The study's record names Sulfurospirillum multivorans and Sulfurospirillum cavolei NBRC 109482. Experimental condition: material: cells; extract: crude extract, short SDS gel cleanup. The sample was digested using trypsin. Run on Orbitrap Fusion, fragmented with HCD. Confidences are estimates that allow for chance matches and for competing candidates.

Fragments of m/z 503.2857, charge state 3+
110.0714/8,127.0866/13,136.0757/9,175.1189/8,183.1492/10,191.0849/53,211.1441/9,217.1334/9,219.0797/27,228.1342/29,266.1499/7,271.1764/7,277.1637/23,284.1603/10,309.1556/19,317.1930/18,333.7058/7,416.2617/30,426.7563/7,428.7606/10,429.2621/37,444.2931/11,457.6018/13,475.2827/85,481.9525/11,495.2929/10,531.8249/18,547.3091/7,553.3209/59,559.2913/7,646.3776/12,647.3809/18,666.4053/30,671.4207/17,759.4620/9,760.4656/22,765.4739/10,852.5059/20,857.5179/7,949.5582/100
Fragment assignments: 175.12 -> y1 +R | 317.19 -> y3 +AA | 416.26 -> y4 +V | 553.32 -> y5 +H | 277.16 -> y5²⁺ | 666.41 -> y6 +I | 333.71 -> y6²⁺ | 765.47 -> y7 +V | 852.51 -> y8 +S | 426.76 -> y8²⁺ | 949.56 -> y9 +P | 475.28 -> y9²⁺ | 531.82 -> y10²⁺ +L | 219.08 -> b2 +M[+15.9949]A | 559.29 -> b6 | 495.29 -> b6-CH4SO | 191.08 -> a2 | 481.95 -> p-CH4SO³⁺ | 183.15 -> internal LP-CO | 211.14 -> internal LP | 228.13 -> internal GGL | 266.15 -> internal PSV-H2O | 284.16 -> internal PSV | 110.07 -> imm(H)
Best candidate: M[+15.9949]AGGLLPSVIHVAAR (prob. 99%)
Chemical formula: C66H114N20O18S
Calculated mass: 1506.8341 Da
Error: +0.8 ppm
Bonds covered: 10 of 14
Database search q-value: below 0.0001
Source protein: Pyruvate-ferredoxin/flavodoxin oxidoreductase (por, A0AA86AQI5)
Position in protein: 100-114
Protein's organism: Sulfurospirillum multivorans